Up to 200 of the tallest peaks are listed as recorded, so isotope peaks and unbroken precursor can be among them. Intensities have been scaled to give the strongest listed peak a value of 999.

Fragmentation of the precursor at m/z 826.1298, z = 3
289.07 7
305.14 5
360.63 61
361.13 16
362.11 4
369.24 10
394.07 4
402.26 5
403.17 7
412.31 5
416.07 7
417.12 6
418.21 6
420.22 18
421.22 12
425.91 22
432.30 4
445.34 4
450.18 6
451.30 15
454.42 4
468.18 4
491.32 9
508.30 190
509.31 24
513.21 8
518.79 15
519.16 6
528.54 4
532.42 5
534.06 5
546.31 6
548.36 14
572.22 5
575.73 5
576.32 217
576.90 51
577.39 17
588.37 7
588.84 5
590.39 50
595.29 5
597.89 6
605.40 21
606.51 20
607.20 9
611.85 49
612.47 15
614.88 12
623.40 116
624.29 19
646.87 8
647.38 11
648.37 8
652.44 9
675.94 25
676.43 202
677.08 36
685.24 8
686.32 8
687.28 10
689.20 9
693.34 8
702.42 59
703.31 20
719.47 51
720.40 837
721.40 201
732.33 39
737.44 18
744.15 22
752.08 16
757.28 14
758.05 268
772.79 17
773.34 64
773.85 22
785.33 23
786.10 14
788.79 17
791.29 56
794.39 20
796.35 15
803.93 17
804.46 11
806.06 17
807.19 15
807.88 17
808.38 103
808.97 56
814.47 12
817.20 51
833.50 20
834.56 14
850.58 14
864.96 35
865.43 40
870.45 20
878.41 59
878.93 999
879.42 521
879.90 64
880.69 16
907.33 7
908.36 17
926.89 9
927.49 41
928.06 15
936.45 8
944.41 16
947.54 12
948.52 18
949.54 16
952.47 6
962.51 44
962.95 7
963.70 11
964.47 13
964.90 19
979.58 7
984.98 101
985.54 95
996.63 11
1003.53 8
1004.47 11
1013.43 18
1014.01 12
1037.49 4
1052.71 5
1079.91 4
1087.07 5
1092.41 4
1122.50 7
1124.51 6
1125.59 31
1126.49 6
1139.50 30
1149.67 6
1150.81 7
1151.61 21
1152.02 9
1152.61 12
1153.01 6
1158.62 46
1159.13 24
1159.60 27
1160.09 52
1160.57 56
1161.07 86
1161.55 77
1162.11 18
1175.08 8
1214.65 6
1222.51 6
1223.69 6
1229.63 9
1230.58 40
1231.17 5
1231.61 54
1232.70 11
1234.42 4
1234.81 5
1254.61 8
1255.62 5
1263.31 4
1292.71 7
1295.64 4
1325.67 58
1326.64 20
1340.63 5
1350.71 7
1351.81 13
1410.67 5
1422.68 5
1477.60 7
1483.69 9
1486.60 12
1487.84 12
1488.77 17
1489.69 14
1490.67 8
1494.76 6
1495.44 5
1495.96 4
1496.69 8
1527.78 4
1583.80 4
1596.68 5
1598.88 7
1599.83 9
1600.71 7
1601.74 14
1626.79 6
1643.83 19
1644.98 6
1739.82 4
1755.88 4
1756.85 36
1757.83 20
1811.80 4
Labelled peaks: 360.63 -> y4²⁺, 425.91 -> b2²⁺, 508.30 -> y2, 509.31 -> y2 13C, 576.32 -> b5²⁺, 605.40 -> y3-H2O, 611.85 -> b6²⁺, 623.40 -> y3, 624.29 -> y3 13C, 676.43 -> b7²⁺, 702.42 -> y4-H2O, 703.31 -> y4-H2O 13C, 720.40 -> y4, 721.40 -> y4 13C, 758.05 -> b8²⁺, 785.33 -> y11²⁺, 833.50 -> y5, 834.56 -> y5 13C, 878.93 -> b10²⁺, 927.49 -> b11²⁺, 962.51 -> y6, 984.98 -> b12²⁺, 1125.59 -> y7, 1126.49 -> y7 13C, 1151.61 -> b5, 1325.67 -> y9, 1326.64 -> y9 13C, 1756.85 -> b10, 1757.83 -> b10 13C
Candidate peptides: {"[+304.2071]-K[+304.2071]IGEDAEYELPN[+0.9840]GK[+304.2071]": "near certain, 99%"}
Modifications: a TMTpro tag on the N-terminus, a TMTpro tag on K1, deamidation on N12 and a TMTpro tag on K14
Precursor mass error: -0.1 ppm
Intensity explained: 53%
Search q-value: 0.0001
Measured neutral mass: 2475.368 Da
Order not shown by the fragments: K1-I2, E4-D5, G13-K14

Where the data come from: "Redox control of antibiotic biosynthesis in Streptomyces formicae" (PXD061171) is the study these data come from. This sample is of Streptomyces formicae origin. Sample conditions: material: whole-cell biomass; medium: SFM agar; time: 5 days growth. Cleaved with trypsin. Instrument used: Orbitrap Eclipse. Fragmentation used: CID. The fragment scans are low resolution (about ±0.5 m/z).